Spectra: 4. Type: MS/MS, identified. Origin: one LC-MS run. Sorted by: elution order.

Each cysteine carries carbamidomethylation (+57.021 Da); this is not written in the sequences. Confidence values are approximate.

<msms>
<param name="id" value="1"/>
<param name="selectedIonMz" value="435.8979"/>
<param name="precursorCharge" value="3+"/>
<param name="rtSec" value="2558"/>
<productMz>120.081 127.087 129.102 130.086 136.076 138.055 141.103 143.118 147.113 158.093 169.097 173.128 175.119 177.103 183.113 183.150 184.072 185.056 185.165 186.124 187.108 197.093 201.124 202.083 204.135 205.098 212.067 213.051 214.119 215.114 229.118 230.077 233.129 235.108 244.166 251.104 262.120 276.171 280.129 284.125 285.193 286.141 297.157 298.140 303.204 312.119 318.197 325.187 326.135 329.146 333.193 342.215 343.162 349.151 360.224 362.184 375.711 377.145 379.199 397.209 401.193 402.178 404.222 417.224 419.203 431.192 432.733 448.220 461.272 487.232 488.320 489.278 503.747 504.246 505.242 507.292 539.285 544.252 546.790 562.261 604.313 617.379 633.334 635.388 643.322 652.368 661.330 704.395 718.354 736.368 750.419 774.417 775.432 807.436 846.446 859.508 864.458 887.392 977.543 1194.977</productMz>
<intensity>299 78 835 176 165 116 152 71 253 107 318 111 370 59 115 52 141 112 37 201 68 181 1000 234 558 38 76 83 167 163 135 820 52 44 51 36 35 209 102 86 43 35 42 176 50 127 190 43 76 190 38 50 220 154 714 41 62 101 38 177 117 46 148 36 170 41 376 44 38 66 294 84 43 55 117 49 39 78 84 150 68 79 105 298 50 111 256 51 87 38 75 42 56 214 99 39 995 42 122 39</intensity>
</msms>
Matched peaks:
- imm(F), 120.081
- y1-H2O, 129.102
- y1-NH3, 130.086
- y1, 147.113
- a2, 186.124
- y2-NH3, 187.108
- b2-NH3, 197.093
- y2, 204.135
- b2, 214.119
- internal GGD, 230.077
- y3-H2O, 285.193
- internal DLG, 286.141
- y3, 303.204
- b3-NH3, 312.119
- y6++, 318.197
- b3, 329.146
- internal FKG, 333.193
- y4-H2O, 342.215
- internal NDL, 343.162
- y4, 360.224
- y7++, 375.711
- internal GGDF, 377.145
- y8++, 404.222
- y9++, 432.733
- internal GDFK, 448.220
- y5, 488.320
- y10++, 489.278
- y11++, 546.790
- y6, 635.388
- y7, 750.419
- y8, 807.436
- y9-H2O, 846.446
- y9, 864.458
- y10, 977.543
Candidates:
* VNDLGGDFKGVGK (confidence 99%)
Precursor error: -0.5 ppm
Protein: Peroxisomal multifunctional enzyme type 2 (HSD17B4, P51659)
Organism: Homo sapiens

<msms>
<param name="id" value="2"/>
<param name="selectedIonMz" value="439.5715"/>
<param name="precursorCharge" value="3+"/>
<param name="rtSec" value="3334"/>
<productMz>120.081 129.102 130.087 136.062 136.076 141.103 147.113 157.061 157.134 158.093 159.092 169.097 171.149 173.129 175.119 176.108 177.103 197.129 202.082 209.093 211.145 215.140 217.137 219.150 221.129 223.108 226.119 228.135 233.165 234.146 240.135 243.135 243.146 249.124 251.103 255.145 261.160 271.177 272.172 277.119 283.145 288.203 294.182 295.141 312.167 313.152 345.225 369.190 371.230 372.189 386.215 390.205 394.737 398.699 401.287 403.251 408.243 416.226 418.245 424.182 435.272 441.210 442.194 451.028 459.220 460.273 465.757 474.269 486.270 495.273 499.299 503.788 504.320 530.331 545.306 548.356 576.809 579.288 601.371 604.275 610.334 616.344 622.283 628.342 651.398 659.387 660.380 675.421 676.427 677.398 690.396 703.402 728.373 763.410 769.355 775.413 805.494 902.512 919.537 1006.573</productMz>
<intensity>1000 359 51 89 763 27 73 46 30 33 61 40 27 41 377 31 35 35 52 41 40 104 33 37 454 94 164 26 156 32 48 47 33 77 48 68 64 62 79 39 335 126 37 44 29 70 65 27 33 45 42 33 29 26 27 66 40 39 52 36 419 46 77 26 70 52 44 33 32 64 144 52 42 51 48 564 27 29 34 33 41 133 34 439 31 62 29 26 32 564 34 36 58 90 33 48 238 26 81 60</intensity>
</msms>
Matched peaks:
- imm(F), 120.081
- imm(Y), 136.076
- y1-NH3, 158.093
- y1, 175.119
- internal SN, 202.082
- internal EI-CO, 215.140
- internal YS-CO, 223.108
- internal IF-CO, 233.165
- internal EI, 243.135
- internal NK, 243.146
- internal YS, 251.103
- internal IF, 261.160
- y2-NH3, 271.177
- a2, 283.145
- y2, 288.203
- internal KEI, 371.230
- internal NKE, 372.189
- internal EIF, 390.205
- y6-NH3++, 394.737
- y6++, 403.251
- y3-NH3, 418.245
- y3, 435.272
- internal SNKE, 459.220
- y7++, 460.273
- y8-NH3++, 495.273
- y8++, 503.788
- y4, 548.356
- y9-NH3++, 576.809
- y5-H2O, 659.387
- y5, 677.398
- b6, 769.355
- y6, 805.494
- y7-NH3, 902.512
- y7, 919.537
- y8, 1006.573
Candidates:
* FYSNKEIFLR (confidence 99%)
Precursor error: +0.2 ppm

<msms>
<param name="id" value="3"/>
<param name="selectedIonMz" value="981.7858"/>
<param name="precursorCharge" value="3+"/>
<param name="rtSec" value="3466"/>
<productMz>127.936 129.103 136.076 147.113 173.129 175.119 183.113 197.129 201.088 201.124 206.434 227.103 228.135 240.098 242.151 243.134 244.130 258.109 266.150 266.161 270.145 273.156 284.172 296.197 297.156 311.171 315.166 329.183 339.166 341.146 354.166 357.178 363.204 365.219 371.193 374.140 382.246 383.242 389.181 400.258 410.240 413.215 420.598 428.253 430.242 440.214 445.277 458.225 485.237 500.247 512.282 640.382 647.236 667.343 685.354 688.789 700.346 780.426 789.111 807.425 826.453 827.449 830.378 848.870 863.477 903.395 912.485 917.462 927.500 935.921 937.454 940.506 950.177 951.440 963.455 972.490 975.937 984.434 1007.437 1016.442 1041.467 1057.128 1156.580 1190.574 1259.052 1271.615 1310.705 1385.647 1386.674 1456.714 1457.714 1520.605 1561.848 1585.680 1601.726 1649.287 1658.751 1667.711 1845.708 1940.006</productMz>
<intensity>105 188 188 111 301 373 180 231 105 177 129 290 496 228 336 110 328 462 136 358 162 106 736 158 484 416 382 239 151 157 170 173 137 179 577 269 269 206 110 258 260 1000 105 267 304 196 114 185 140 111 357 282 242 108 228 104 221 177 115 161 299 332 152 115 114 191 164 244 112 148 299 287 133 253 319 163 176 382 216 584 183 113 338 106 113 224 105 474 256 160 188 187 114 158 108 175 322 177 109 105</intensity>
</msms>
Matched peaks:
- y1-H2O, 129.103
- y1, 147.113
- b3, 228.135
- internal GVS, 244.130
- y2-H2O, 266.161
- y2, 284.172
- b4-H2O, 297.156
- internal SLQ-H2O, 311.171
- b4, 315.166
- internal SLQ, 329.183
- internal ELN-H2O, 339.166
- internal NPE, 341.146
- internal ELN, 357.178
- internal LQE, 371.193
- internal PEM(+15.99), 374.140
- y3, 383.242
- a5, 400.258
- b5-H2O, 410.240
- b5, 428.253
- internal SLQE, 458.225
- internal QELN, 485.237
- y4, 512.282
- y5, 640.382
- internal PEM(+15.99)GTD, 647.236
- b7-H2O, 667.343
- b7, 685.354
- b8-H2O, 780.426
- y6, 826.453
- y15++, 903.395
- b9, 912.485
- y7, 940.506
- y17-H2O++, 1007.437
- y17++, 1016.442
- y9, 1156.580
- y10, 1271.615
- y11, 1385.647
- y13, 1601.726
- y14, 1658.751
Candidates:
* AGVSLQELNPEM(+15.99)GTDNDSENWKEVHK (confidence 99%)
Precursor error: +0.1 ppm
Protein: L-lactate dehydrogenase B chain (LDHB, P07195)
Organism: Homo sapiens

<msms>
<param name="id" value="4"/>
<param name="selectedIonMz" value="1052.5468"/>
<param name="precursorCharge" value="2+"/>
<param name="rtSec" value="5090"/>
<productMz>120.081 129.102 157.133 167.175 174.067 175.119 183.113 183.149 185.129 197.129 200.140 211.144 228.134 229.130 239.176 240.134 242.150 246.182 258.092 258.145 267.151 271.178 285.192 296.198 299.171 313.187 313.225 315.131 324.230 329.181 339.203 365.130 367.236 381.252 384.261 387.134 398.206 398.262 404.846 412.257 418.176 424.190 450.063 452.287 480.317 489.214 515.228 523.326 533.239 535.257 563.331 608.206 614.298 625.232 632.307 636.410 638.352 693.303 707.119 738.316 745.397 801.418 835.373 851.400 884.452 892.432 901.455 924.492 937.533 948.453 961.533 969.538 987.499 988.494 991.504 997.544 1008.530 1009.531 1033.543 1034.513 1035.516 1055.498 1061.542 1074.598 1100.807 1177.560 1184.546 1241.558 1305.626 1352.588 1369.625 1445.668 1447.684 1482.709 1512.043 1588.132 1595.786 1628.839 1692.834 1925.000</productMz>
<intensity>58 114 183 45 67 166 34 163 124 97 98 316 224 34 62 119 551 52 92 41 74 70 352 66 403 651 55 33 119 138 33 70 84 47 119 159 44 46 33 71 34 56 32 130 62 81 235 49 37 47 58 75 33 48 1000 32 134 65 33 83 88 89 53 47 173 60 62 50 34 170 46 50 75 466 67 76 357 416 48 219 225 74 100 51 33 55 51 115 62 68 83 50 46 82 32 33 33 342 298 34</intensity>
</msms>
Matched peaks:
- a2, 157.133
- b2, 185.129
- internal GAV, 228.134
- b3, 242.150
- y2, 246.182
- a4, 285.192
- internal IQG, 299.171
- b4, 313.187
- internal QGE, 315.131
- internal PLI, 324.230
- internal AVPL, 381.252
- a5, 384.261
- internal PCE, 387.134
- b5, 412.257
- internal CEK, 418.176
- internal YM(+15.99)I, 424.190
- internal PLIQ, 452.287
- internal PCEK, 515.228
- y4, 535.257
- y5-H2O, 614.298
- y5, 632.307
- internal PLIQGE, 638.352
- y6, 745.397
- y7, 892.432
- y18-NH3++, 1008.530
- y8, 1055.498
- y10-CH4SO, 1177.560
- y9, 1184.546
- y10, 1241.558
- y11-CH4SO, 1305.626
- y11-NH3, 1352.588
- y11, 1369.625
- y12, 1482.709
- y13, 1595.786
- y14-CH4SO, 1628.839
- y14, 1692.834
Candidates:
* AIGAVPLIQGEYM(+15.99)IPCEKV (confidence 99%)
Precursor error: +2.2 ppm
Protein: Cathepsin D (CTSD, P07339)
Organism: Homo sapiens

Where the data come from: The sample is from Homo sapiens. Recorded for this sample: clinical group: histologically normal; time: fetal; material: liver; extract: basic reversed-phase peptide fractionation; method: basic reversed-phase fractionation, LTQ Orbitrap Elite; fraction: 16. Fragmentation technique: HCD.